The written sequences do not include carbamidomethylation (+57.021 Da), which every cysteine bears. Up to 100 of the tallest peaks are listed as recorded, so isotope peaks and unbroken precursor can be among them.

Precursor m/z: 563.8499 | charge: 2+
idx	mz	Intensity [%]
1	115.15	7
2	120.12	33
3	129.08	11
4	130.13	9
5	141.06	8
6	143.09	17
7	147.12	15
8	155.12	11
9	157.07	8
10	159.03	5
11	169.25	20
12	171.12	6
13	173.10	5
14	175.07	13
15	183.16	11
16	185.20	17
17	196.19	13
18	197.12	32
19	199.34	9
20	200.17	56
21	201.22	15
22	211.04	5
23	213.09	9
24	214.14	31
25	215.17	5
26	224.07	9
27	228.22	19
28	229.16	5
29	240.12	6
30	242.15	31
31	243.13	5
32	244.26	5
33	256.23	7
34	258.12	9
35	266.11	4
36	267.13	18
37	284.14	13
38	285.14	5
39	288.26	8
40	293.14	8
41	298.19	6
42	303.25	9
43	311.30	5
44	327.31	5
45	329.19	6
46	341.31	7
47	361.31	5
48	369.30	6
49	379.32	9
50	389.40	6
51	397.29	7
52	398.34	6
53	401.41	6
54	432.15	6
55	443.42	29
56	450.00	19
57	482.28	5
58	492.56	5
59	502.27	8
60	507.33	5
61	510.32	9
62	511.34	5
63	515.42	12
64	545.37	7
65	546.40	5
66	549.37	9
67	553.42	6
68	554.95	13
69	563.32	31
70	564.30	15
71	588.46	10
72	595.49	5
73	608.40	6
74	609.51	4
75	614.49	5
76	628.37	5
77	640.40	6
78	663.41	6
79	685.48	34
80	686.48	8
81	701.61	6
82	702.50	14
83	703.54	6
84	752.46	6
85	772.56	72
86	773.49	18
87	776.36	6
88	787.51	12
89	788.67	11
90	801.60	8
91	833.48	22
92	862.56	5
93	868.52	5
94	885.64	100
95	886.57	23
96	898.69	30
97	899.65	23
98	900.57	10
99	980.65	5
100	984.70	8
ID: AAVLSGINLIR, confident
PTMs: none
Molecular formula: C50H91N15O14
Cleavages seen: 9 of 10
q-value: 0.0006
Protein match: Chaperone protein HscA (hscA, P57660)
Measured neutral mass: 1125.685 Da
Labelled peaks: y8 = 885.64, y7 = 772.56, y6 = 685.48, b3 = 242.15, a3 = 214.14, y8^2 = 443.42, y8+i = 886.57, y7+i = 773.49, b2 = 143.09, parent-18^2 = 554.95, y1 = 175.07, y4 = 515.42, y9 = 984.70, y6+i = 686.48, y2 = 288.26, a2 = 115.15, y3 = 401.41, y8-17 = 868.52, a4 = 327.31, y5 = 628.37

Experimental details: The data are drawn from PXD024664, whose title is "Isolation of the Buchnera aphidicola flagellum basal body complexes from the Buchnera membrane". The origin of the sample is Buchnera aphidicola str. APS (Acyrthosiphon pisum). Sample details: strain: APS (symbiont of Acyrthosiphon pisum); material: Buchnera cells isolated from pea aphids; host: Acyrthosiphon pisum line LSR1, 4th instar. Proteolysis: trypsin. The experiment used Orbitrap Fusion as its mass spectrometer. Fragments were measured at unit resolution, so match them within 0.5 m/z.